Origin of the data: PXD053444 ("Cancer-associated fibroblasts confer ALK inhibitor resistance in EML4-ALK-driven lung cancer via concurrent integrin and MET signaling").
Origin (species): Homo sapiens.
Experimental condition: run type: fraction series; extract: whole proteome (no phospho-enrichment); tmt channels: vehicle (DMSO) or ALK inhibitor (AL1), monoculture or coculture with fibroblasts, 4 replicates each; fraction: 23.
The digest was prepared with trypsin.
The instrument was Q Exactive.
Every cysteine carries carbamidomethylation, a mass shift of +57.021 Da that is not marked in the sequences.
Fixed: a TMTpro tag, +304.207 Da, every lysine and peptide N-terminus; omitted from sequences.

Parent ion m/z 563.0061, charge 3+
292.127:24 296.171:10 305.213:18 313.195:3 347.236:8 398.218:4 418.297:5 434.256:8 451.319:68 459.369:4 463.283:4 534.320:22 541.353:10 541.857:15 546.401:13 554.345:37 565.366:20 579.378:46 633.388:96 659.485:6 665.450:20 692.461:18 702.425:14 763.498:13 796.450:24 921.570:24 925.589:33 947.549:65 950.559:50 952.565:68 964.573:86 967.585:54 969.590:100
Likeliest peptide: ASAVYQALQK - 99%
Modifications: only the fixed ones; Molecular formula: C64[13C]14H129N15[15N]4O21; Bond coverage: 8 of 9; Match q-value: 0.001; Species: Homo sapiens
Explained peaks:
292.127 24 n/a
296.171 10 n/a
305.213 18 tag ion
313.195 3 n/a
347.236 8 n/a
398.218 4 n/a
418.297 5 n/a
434.256 8 n/a
451.319 68 y1
459.369 4 n/a
463.283 4 b2
534.320 22 b3
541.353 10 n/a
541.857 15 n/a
546.401 13 n/a
554.345 37 n/a
565.366 20 n/a
579.378 46 y2
633.388 96 b4
659.485 6 n/a
665.450 20 n/a
692.461 18 y3
702.425 14 n/a
763.498 13 y4
796.450 24 b5
921.570 24 n/a
925.589 33 n/a
947.549 65 n/a
950.559 50 n/a
952.565 68 n/a
964.573 86 n/a
967.585 54 n/a
969.590 100 n/a